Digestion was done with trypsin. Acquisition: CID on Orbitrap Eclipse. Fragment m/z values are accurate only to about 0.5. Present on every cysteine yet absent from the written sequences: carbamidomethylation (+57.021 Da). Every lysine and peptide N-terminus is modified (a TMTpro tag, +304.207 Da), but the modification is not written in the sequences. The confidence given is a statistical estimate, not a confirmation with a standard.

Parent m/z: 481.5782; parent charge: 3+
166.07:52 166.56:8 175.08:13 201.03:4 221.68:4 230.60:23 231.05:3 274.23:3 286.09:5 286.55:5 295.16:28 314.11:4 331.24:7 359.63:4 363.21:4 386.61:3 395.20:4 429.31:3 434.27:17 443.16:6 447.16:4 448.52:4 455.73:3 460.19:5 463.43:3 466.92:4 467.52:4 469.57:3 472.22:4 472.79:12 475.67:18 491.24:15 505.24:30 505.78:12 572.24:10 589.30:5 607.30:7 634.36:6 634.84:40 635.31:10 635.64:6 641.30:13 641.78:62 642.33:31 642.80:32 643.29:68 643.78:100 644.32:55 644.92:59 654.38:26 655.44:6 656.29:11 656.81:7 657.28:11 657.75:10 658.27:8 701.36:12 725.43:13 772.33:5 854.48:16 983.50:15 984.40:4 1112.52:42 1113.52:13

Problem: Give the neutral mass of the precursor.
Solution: Using (m/z − 1.00728) × 3, the mass is 1441.713 Da.

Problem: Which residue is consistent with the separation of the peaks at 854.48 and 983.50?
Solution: They sit 129.02 apart, and that matches glutamate (E) (residue mass 129.04).

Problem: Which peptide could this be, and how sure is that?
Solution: EGYAEEERR 99%

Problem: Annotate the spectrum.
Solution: 175.08 (y1); 331.24 (y2); 166.07 (y2^2); 460.19 (y3); 230.60 (y3^2); 589.30 (y4); 295.16 (y4^2); 359.63 (y5^2); 395.20 (y6^2); 505.24 (y8^2); 434.27 (b1); 491.24 (b2); 654.38 (b3); 725.43 (b4); 363.21 (b4^2); 854.48 (b5); 983.50 (b6); 1112.52 (b7); 634.84 (b8^2); 443.16 (y3-NH3); 701.36 (y5-NH3); 772.33 (y6-NH3); 475.67 (prec-H2O^3); 655.44 (b3+i); 984.40 (b6+i); 1113.52 (b7+i)

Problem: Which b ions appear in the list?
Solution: b1, b2, b3, b4, b5, b6, b7 and b8.

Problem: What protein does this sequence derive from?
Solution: Mannose-6-phosphate isomerase (KY5_3190c, A0A291Q9G4), residues 102 to 110.

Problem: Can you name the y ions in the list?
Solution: y1, y2, y3, y4, y5, y6 and y8.

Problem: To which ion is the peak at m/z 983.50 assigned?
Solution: The ion b6 accounts for m/z 983.50: the first 6 residues (EGYAEE), charge 1+.